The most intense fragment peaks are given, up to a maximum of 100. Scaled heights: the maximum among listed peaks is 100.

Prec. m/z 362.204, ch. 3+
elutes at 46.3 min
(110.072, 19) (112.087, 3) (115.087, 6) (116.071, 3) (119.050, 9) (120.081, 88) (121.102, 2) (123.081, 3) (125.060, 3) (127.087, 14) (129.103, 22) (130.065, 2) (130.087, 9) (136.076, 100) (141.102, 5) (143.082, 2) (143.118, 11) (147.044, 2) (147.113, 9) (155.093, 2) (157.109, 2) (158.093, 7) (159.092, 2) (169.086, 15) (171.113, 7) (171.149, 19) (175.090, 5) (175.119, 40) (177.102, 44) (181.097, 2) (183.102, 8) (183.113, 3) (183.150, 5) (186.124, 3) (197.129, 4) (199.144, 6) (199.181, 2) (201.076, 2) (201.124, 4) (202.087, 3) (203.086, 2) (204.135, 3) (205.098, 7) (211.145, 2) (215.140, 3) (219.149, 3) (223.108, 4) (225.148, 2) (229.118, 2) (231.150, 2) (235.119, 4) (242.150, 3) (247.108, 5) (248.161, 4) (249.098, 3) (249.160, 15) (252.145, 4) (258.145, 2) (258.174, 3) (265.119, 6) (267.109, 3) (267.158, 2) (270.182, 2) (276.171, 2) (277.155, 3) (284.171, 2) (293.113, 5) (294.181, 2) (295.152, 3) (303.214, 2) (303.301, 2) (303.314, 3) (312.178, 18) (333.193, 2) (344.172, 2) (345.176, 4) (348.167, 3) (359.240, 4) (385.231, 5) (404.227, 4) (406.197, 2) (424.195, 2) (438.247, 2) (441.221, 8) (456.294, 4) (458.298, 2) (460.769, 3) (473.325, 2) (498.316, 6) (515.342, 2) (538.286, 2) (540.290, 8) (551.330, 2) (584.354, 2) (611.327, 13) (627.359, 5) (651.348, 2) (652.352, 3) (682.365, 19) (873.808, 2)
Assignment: GFVVAAVEHR [secure, 99%]
Molecular formula: C49H77N15O13
Theoretical neutral mass: 1083.5825 Da
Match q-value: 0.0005
Source protein: Platelet-activating factor acetylhydrolase 2, cytoplasmic (Pafah2, Q8VDG7)
Position in protein: 127-136
Organism: Mus musculus
Neutral mass: 1083.590 Da
Fragment annotation:
| m/z | ion |
|---|---|
| 175.12 | y1 |
| 312.18 | y2 |
| 441.22 | y3 |
| 540.29 | y4 |
| 611.33 | y5 |
| 682.37 | y6 |
| 205.10 | b2 |
| 157.11 | y1-H2O |
| 158.09 | y1-NH3 |
| 295.15 | y2-NH3 |
| 424.20 | y3-NH3 |
| 177.10 | a2 |
| 276.17 | a3 |
| 242.15 | int(VAA) |
| 270.18 | int(VVA) |
| 110.07 | H immonium |
| 112.09 | R-NH3 immonium |
| 120.08 | F immonium |

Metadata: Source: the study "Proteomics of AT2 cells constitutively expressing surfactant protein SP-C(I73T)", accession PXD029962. Taxonomy: Mus musculus. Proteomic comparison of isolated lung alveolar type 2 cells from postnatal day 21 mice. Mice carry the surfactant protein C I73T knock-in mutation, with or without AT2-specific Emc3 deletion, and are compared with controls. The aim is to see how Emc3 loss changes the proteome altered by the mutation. Conditions of this sample: strain: C57BL/6J; material: isolated lung alveolar type 2 cells; genotype: wild type (WT/CreERT). Digestion was done with trypsin. Data were collected with HCD fragmentation on Q Exactive HF.